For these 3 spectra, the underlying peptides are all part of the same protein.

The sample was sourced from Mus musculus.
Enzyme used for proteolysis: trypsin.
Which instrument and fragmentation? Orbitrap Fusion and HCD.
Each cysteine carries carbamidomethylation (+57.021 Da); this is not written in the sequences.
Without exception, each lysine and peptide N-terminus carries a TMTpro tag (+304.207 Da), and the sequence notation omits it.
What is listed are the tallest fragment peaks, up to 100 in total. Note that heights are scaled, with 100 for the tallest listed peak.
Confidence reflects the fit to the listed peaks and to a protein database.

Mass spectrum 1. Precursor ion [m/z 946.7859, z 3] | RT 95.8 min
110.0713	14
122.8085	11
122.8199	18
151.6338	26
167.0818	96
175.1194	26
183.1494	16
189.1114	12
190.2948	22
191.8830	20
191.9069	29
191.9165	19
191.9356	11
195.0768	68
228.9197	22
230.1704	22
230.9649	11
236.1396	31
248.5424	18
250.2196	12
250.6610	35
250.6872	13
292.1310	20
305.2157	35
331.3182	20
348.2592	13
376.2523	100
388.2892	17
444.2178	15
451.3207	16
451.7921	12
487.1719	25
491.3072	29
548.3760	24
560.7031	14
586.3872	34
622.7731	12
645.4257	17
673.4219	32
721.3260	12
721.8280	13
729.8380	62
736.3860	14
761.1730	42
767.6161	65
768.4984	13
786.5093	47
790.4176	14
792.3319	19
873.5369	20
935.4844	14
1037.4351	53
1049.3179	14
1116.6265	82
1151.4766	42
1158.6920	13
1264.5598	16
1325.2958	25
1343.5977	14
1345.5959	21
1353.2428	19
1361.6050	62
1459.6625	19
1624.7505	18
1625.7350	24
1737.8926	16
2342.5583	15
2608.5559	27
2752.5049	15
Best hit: APISLSQDPS(ph)PPLNGSTTSCGPDR
Posterior probability: 0.99
Peak assignments: b1+ at 376.2523, b8+ at 1116.6265, y13+ at 1361.6050, y14++ at 729.8380, y10+ at 1037.4351, b5+ at 786.5093, y11+ at 1151.4766, whole tag at 305.2157, b3+ at 586.3872, b4+ at 673.4219, y1+ at 175.1194, b6+ at 873.5369, y7+ at 792.3319, y16-H3PO4+ at 1624.7505, a4+ at 645.4257, y12+ at 1264.5598, y4+ at 444.2178, y13-H2O+ at 1343.5977, b5-H2O+ at 768.4984, y14-NH3++ M+1 at 721.8280, a1+ at 348.2592, y14-NH3++ at 721.3260

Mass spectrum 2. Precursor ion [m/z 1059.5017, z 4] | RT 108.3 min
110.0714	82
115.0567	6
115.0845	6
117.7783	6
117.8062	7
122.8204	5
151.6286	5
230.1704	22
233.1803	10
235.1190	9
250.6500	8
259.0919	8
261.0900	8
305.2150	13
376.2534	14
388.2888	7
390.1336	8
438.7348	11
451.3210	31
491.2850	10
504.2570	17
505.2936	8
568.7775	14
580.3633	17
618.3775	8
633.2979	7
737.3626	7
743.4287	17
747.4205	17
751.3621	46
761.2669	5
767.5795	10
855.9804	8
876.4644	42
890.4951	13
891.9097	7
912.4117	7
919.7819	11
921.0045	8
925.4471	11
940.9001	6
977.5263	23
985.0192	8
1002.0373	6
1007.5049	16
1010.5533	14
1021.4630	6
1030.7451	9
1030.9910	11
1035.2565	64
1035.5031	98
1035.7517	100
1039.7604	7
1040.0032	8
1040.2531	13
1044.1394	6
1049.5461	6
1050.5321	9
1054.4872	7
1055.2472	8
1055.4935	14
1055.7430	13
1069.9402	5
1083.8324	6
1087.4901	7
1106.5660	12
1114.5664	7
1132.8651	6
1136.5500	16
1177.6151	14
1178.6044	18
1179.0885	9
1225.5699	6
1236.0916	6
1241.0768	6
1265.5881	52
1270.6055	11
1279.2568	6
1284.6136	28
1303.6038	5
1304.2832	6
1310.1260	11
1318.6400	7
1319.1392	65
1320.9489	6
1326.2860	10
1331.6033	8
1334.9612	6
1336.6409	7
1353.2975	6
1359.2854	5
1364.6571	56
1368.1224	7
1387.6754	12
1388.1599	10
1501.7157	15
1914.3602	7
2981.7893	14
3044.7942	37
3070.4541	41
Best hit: AELEEMEEVHPS(ph)DEEEEETKAESFYQK
Posterior probability: 0.95
Peak assignments: imm. H at 110.0714, b9+ at 1364.6571, b8+ at 1265.5881, b10++ at 751.3621, b5+ at 876.4644, y1+ at 451.3210, b4+ at 747.4205, b6+ at 1007.5049, b7+ at 1136.5500, b10+ at 1501.7157, precursor-NH3++++ M+1 at 1055.4935, b1+ at 376.2534, precursor-NH3++++ M+2 at 1055.7430, whole tag at 305.2150, b2+ at 505.2936, precursor-NH3++++ at 1055.2472, b3+ at 618.3775, internal EEM at 390.1336, y17-H3PO4++ at 1318.6400, b13-H3PO4++ at 891.9097, b13++ at 940.9001, b21+++ at 1044.1394, b15++ at 1069.9402

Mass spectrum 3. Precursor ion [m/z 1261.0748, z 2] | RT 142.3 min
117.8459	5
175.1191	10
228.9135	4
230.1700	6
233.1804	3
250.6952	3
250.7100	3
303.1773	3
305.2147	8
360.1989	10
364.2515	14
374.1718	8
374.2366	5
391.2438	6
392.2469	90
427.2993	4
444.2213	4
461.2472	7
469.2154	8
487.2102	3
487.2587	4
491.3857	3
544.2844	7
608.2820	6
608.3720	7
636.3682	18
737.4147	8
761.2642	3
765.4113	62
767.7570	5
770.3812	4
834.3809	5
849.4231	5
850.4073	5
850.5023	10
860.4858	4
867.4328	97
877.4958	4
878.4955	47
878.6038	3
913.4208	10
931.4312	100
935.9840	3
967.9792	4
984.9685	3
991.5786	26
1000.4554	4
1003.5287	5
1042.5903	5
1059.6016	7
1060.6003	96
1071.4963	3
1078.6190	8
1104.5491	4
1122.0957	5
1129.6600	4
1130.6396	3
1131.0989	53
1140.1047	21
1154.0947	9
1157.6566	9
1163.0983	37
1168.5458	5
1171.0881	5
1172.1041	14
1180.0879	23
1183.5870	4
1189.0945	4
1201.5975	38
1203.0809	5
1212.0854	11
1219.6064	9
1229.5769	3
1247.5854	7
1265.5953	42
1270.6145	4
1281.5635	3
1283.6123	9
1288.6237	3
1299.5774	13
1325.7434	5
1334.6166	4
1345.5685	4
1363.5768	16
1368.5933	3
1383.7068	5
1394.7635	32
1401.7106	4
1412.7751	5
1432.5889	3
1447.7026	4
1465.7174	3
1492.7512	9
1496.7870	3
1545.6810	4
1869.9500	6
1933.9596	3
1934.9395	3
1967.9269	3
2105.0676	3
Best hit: SPFEIIS(ph)PPAS(ph)PPEM(ox)TGQR
Posterior probability: 0.99
Peak assignments: y8+ at 931.4312, y8-CH4SO+ at 867.4328, b7-H3PO4+ at 1060.6003, b1+ at 392.2469, b4+ at 765.4113, b5+ at 878.4955, y12-H3PO4+ at 1265.5953, b6+ at 991.5786, b3+ at 636.3682, y12+ at 1363.5768, a1+ at 364.2515, y12-CH4SO+ at 1299.5774, precursor-H3PO4++ at 1212.0854, y1+ at 175.1191, y3+ at 360.1989, y8-H2O+ at 913.4208, a5+ at 850.5023, b11-H3PO4+ at 1492.7512, b8-H3PO4+ at 1157.6566, internal PFE at 374.1718, a4+ at 737.4147, whole tag at 305.2147, y5-CH4SO+ at 544.2844, a3+ at 608.3720, y4+ at 461.2472, y5+ at 608.2820, y7+ at 834.3809, b10-H3PO4+ at 1325.7434, y11-H3PO4+ at 1168.5458, y9-H3PO4+ at 1000.4554, y12-H2O+ at 1345.5685, y4-NH3+ at 444.2213, internal PFEI at 487.2587, b5-H2O+ at 860.4858, y14-H3PO4+ at 1545.6810, y7-CH4SO+ at 770.3812, y13-H3PO4+ at 1432.5889, y10-H3PO4+ at 1071.4963, y2+ at 303.1773

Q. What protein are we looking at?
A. Microtubule-associated protein 1A (Map1a, Q9QYR6).